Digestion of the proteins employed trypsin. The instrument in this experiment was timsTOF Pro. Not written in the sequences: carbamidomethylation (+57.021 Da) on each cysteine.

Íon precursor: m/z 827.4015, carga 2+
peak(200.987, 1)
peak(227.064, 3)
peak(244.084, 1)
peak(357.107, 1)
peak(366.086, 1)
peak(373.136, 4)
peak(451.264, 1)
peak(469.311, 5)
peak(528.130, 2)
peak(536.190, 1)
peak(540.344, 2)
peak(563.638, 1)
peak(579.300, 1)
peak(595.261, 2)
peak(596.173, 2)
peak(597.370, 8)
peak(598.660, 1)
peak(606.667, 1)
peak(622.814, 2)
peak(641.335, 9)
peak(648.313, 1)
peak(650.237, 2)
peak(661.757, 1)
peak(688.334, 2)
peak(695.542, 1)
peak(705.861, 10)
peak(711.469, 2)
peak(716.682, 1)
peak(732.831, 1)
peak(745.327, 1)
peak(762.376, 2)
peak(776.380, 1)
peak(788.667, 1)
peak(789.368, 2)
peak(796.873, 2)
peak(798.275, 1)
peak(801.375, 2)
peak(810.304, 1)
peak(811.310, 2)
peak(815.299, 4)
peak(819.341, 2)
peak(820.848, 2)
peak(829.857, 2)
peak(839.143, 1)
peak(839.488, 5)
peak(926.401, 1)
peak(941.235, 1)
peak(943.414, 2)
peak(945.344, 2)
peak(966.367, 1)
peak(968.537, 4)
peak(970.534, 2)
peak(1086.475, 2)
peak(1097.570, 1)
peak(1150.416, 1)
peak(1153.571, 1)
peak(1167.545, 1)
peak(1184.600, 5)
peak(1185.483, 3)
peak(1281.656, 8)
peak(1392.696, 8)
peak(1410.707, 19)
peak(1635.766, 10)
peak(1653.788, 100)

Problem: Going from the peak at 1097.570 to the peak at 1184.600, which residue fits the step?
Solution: A difference of 87.030 is observed; it matches serine (S), residue mass 87.032.

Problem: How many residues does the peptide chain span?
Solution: The peptide has 15 residues.

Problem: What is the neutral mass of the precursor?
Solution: 1652.788 Da, from (m/z − 1.00728) × 2.

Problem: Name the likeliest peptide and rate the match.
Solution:
#1 NEEPSEEELGAPKPK - 99%

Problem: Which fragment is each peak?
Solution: {"469.311": "y(4)", "540.344": "y(5)", "597.370": "y(6)", "839.488": "y(8)", "968.537": "y(9)", "1097.570": "y(10)", "1184.600": "y(11)", "1281.656": "y(12)", "641.335": "y(12) 2+", "1410.707": "y(13)", "705.861": "y(13) 2+", "373.136": "b(3)", "815.299": "b(7)", "1185.483": "b(11)", "1392.696": "y(13)-H2O", "227.064": "b(2)-NH3", "798.275": "b(7)-NH3", "745.327": "b(14)-H2O 2+", "1653.788": "p"}

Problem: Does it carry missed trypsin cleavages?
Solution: It has none.

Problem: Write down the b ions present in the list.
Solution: b3, b7 and b11.

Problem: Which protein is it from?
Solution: Nucleolar RNA helicase 2 (DDX21, A4FV23), residues 119 to 133.